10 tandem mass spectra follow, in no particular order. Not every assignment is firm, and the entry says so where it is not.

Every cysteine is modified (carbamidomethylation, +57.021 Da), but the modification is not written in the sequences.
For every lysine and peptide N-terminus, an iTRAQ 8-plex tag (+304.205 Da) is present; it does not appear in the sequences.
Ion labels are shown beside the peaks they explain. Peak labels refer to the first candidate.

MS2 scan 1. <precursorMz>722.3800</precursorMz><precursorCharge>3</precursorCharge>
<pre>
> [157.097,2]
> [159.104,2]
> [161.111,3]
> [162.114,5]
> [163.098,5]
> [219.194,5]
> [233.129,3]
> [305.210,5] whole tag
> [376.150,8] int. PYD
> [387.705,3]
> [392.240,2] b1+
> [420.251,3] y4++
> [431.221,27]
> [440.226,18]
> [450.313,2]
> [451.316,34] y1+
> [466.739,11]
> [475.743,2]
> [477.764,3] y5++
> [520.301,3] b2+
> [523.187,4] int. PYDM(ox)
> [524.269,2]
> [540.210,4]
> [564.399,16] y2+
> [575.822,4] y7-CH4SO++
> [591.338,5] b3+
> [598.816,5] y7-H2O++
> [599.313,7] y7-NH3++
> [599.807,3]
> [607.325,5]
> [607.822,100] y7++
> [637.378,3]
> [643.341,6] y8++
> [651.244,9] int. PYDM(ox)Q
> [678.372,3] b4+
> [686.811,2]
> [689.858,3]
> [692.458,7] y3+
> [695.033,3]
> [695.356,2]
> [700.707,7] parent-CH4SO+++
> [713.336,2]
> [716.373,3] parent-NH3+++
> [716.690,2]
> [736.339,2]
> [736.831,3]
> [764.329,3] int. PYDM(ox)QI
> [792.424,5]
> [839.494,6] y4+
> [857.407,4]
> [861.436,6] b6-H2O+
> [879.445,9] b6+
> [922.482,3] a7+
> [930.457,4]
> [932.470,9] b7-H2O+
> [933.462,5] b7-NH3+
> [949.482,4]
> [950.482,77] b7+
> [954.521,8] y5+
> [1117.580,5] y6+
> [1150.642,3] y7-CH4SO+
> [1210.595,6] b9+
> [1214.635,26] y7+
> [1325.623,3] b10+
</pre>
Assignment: SQASNSAPYDM(ox)QIK with an M+1 precursor, very high, 99%
Cleavages seen: 12 of 13

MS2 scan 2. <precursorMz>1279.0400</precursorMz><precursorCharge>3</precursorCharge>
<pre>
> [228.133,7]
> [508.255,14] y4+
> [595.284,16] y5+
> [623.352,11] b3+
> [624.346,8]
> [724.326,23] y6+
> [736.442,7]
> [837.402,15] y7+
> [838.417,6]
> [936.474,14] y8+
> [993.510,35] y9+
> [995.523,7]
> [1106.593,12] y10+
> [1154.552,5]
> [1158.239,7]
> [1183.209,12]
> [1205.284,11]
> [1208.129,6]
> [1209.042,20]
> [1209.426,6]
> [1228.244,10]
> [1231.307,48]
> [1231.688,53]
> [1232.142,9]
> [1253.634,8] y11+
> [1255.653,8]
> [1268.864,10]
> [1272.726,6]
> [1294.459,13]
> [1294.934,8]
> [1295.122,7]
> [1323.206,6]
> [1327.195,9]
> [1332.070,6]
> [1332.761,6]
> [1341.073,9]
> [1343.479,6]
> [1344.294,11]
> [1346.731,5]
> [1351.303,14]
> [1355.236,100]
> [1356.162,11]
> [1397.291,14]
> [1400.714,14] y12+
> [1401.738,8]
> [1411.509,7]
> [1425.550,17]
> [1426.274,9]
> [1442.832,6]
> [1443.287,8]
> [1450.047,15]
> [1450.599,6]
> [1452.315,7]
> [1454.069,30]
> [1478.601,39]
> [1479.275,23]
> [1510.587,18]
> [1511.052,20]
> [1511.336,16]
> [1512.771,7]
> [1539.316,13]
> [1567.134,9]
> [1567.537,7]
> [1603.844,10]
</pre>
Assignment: NGFAAFKEIPAGGLVQLLFFIGVLESSVM(ox)R, high, 90%
Cleavages seen: 10 of 29
Peptide ends: one end was not made by the enzyme

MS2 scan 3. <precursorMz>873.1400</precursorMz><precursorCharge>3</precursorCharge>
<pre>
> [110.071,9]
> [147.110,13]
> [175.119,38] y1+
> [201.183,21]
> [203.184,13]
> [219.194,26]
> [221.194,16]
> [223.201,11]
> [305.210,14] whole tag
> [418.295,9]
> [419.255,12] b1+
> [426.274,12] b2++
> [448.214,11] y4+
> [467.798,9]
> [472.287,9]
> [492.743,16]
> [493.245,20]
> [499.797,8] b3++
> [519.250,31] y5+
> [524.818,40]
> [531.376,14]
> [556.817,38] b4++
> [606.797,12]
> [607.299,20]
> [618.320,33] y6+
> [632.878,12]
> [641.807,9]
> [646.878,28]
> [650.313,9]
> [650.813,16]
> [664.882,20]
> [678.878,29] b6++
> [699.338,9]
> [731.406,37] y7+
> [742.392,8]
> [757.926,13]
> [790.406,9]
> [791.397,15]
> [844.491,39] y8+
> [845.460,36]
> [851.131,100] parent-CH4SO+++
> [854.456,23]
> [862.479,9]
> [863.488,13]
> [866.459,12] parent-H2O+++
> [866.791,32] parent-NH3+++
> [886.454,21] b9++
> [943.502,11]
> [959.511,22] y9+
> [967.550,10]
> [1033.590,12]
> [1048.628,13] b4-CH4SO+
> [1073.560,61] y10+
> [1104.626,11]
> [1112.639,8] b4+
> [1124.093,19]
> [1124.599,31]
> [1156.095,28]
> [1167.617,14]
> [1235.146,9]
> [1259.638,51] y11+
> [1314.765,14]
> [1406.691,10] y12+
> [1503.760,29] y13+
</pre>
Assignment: NKM(ox)NPFWNDILVAGTDR with an M+2 precursor, very high, 99%
Cleavages seen: 14 of 16

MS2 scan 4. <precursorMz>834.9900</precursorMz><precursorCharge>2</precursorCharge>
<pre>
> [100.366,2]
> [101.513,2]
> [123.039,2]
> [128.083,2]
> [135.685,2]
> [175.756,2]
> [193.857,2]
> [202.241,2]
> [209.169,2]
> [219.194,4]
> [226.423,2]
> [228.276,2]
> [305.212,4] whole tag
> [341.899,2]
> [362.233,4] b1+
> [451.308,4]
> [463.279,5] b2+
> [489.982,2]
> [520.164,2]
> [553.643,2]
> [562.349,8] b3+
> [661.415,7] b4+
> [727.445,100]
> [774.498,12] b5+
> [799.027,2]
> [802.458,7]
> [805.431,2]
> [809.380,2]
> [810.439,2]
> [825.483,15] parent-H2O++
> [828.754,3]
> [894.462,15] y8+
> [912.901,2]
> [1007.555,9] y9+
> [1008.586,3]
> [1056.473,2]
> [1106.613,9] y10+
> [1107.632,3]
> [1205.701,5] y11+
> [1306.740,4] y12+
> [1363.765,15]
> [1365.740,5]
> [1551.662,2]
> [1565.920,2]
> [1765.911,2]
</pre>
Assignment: GTVVIPSITYSAR with an M+1 precursor, moderate, 80%; alternatively something unlisted, very low, 20%

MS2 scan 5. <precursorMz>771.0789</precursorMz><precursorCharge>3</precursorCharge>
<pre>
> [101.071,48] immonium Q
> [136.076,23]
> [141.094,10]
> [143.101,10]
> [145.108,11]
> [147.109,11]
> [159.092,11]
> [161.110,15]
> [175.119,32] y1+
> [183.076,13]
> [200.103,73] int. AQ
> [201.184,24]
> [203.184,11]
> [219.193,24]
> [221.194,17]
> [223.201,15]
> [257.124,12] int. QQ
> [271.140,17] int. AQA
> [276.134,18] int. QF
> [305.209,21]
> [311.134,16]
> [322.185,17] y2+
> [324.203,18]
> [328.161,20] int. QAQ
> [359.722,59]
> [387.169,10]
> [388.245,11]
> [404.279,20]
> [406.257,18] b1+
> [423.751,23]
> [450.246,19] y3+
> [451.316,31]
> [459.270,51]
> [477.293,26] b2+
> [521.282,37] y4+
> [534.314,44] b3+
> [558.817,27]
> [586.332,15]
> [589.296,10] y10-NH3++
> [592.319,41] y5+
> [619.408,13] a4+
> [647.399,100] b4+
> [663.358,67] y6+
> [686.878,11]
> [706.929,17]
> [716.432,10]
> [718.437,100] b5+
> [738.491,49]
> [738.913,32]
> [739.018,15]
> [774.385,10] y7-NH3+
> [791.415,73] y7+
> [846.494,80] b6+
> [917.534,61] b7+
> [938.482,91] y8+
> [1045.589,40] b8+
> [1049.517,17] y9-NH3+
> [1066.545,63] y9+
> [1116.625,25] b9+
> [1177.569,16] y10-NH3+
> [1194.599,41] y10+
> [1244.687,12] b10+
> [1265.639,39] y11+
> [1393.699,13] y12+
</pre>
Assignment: TAGLAQAQAQQFQAAAQFR with an M+1 precursor, very high, 99%
Cleavages seen: 18 of 18

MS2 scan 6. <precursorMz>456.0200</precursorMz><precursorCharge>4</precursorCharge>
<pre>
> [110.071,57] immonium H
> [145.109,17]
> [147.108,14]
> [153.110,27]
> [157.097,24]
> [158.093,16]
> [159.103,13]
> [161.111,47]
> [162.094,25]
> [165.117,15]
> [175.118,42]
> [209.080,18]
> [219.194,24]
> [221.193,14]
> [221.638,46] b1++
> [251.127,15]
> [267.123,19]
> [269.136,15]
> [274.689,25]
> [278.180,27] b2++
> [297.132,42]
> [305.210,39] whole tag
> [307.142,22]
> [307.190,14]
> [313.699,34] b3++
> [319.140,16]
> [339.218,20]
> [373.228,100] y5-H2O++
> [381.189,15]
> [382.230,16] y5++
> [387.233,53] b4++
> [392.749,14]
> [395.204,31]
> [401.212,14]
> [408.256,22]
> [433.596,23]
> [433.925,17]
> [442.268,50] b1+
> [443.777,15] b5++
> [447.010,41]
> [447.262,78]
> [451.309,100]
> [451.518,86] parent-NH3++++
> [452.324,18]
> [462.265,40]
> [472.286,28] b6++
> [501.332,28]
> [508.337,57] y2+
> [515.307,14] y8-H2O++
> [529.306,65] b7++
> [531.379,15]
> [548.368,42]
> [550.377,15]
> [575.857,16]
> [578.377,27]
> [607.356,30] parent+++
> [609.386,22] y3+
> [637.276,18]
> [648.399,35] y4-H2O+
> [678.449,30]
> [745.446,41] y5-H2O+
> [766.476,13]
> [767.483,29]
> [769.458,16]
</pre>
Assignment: HLAFIGNPGTGK with an M+1 precursor, very high, 98%
Cleavages seen: 9 of 11

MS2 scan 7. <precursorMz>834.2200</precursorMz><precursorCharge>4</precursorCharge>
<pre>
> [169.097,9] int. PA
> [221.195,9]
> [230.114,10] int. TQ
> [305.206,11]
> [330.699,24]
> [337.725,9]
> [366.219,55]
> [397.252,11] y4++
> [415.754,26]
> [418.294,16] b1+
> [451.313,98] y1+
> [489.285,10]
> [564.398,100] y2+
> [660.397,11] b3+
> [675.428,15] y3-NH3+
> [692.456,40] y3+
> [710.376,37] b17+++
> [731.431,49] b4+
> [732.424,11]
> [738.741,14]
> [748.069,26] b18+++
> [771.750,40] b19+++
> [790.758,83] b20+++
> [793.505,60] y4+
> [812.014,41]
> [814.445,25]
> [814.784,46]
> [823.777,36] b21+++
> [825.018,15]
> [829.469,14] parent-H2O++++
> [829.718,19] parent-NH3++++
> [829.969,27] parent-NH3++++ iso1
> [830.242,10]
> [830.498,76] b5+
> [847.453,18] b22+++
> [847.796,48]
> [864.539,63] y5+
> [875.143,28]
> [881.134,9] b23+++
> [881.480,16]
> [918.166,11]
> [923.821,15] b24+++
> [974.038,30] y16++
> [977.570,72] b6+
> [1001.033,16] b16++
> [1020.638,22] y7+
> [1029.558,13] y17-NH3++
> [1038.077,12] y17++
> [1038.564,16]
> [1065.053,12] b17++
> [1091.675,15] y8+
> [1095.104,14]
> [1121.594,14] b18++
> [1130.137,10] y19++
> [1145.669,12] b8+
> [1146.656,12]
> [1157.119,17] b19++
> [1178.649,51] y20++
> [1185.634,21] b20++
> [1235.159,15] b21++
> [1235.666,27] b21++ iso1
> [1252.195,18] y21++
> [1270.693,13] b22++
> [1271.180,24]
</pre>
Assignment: INQAVFPALQGGPHEHQIAGVATQLK with an M+1 precursor, very high, 99%
Cleavages seen: 19 of 25

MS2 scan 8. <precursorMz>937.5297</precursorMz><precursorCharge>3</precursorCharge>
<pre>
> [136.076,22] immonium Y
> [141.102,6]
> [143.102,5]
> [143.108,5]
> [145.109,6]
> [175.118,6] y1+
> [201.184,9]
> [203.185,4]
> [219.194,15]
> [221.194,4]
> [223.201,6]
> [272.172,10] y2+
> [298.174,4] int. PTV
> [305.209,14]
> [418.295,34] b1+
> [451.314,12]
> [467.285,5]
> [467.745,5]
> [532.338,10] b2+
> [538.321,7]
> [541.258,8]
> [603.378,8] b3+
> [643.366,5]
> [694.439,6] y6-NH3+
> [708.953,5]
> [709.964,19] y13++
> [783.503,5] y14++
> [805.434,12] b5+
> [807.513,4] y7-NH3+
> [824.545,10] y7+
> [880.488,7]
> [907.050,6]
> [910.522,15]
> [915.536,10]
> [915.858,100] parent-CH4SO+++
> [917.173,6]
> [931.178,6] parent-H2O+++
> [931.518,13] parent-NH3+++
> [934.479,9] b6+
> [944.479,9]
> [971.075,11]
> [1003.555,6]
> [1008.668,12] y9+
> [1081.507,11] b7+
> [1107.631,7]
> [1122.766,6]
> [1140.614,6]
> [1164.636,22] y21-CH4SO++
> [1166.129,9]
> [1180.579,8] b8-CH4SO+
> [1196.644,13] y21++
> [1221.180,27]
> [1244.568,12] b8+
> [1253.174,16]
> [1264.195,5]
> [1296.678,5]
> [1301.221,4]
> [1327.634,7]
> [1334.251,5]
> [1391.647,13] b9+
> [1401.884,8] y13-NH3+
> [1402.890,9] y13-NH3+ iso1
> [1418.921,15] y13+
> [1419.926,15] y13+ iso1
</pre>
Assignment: INASDEM(ox)YFPTVLALLGILRPR with an M+1 precursor, very high, 99%
Cleavages seen: 12 of 21

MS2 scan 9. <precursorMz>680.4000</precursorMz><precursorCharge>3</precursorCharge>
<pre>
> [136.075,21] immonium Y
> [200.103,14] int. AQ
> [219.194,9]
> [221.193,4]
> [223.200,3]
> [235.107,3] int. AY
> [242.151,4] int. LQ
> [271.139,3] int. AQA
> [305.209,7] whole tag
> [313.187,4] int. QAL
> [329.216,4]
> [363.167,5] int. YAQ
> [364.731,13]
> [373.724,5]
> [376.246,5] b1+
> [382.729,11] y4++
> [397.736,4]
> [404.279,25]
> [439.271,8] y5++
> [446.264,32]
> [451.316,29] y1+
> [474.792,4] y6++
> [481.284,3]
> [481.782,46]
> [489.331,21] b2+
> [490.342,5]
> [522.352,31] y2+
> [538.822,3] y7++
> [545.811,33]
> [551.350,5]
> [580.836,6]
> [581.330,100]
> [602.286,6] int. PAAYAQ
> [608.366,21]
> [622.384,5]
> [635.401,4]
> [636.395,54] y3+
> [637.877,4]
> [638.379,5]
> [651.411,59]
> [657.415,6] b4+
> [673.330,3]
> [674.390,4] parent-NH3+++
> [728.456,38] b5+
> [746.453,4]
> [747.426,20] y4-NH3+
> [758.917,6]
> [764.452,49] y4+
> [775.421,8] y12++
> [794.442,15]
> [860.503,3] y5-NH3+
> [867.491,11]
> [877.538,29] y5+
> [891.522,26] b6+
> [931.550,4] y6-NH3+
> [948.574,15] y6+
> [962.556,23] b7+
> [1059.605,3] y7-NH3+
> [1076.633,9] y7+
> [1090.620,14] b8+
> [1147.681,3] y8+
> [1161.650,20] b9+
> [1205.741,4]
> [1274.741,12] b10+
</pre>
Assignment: ALPAAYAQALQNAK with an M+1 precursor, very high, 99%
Cleavages seen: 12 of 13

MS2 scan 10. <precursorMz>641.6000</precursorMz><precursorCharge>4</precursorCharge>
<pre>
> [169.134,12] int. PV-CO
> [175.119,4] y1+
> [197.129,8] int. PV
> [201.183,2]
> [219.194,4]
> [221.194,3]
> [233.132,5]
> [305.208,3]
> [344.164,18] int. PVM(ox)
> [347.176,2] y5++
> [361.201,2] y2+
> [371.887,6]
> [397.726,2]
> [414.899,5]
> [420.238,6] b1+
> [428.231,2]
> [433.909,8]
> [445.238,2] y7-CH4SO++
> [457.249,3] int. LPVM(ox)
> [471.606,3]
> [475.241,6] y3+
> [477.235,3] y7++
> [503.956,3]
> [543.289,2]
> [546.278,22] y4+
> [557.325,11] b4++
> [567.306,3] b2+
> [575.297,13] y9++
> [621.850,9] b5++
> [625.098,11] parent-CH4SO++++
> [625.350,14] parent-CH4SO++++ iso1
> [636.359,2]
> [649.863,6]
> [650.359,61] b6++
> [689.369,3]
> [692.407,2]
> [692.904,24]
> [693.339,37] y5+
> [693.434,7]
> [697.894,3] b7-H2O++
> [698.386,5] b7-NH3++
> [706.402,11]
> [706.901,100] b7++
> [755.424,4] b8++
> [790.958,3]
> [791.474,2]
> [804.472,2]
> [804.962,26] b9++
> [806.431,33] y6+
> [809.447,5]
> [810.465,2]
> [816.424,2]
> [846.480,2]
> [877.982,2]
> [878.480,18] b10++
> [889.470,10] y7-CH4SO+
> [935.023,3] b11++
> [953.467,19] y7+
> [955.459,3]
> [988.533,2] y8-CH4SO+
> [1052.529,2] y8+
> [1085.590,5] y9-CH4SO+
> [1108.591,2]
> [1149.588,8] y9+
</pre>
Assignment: DFNKEGLPVM(ox)IFANWR with an M+2 precursor, very high, 99%
Cleavages seen: 14 of 15

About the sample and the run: The sample derives from Phaeodactylum tricornutum. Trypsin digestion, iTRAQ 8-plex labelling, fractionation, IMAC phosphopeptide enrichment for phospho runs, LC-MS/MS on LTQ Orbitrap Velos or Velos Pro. The peptides come from proteins digested with trypsin. Data acquired on LTQ Orbitrap Velos.